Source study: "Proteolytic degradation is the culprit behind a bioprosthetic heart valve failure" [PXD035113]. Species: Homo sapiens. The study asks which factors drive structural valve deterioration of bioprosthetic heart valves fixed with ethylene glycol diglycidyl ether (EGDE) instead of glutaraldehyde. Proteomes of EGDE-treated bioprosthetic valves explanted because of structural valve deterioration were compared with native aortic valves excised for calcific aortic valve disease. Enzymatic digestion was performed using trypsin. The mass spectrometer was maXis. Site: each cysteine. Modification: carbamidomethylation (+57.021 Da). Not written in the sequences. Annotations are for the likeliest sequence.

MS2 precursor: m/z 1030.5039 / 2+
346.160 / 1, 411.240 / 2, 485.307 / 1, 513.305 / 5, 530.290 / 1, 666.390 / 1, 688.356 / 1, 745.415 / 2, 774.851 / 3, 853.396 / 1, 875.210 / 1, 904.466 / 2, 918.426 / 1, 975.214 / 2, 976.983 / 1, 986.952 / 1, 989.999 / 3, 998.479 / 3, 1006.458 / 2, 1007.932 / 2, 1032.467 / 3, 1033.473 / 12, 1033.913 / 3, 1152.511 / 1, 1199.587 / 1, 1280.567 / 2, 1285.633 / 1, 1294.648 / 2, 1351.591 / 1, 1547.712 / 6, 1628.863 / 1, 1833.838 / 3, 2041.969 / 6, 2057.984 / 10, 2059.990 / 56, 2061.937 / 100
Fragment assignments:
mz,ion
513.305,b_5
853.396,y_16²⁺
1280.567,y_11
1351.591,y_12
1547.712,y_14
1833.838,y_17
Ranked matches:
  LLQGTPVAQM(ox)TEDAVDAER (fairly confident, 90%)
Elemental formula: C85H142N24O33S; Monoisotopic mass: 2058.9892 Da; Error: +2.0 ppm; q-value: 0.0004; Measured neutral mass: 2058.993 Da